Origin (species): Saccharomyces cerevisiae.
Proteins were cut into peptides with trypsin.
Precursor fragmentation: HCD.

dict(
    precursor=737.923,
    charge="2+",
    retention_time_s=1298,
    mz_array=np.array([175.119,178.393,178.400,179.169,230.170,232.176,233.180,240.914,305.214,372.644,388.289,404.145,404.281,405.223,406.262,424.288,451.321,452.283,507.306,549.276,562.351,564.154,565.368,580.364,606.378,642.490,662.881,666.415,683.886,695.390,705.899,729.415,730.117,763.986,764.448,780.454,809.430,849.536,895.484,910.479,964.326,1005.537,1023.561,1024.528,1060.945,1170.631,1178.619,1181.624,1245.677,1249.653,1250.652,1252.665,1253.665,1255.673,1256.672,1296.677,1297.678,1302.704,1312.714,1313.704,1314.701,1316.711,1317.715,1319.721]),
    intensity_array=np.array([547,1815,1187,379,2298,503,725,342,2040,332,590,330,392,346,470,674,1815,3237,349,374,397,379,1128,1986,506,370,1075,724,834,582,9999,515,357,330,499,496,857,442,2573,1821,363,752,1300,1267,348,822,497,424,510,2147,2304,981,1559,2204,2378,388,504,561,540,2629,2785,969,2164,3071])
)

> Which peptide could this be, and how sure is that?
1. (+304.21)-FLTNDEK(+304.21): 0.99

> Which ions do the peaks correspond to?
- tag ion, 305.214
- y4(2+), 405.223
- a1, 424.288
- y1, 451.321
- b1, 452.283
- y2-H2O, 562.351
- b2, 565.368
- y2, 580.364
- b3, 666.415
- y3, 695.390
- precursor-NH3(2+), 729.415
- b4, 780.454
- y4, 809.430
- b5, 895.484
- y5, 910.479
- y6, 1023.561
- b6, 1024.528

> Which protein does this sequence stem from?
Cysteine--tRNA ligase (YNL247W, P53852), residues 663 to 669.

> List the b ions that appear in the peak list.
b1, b2, b3, b4, b5 and b6.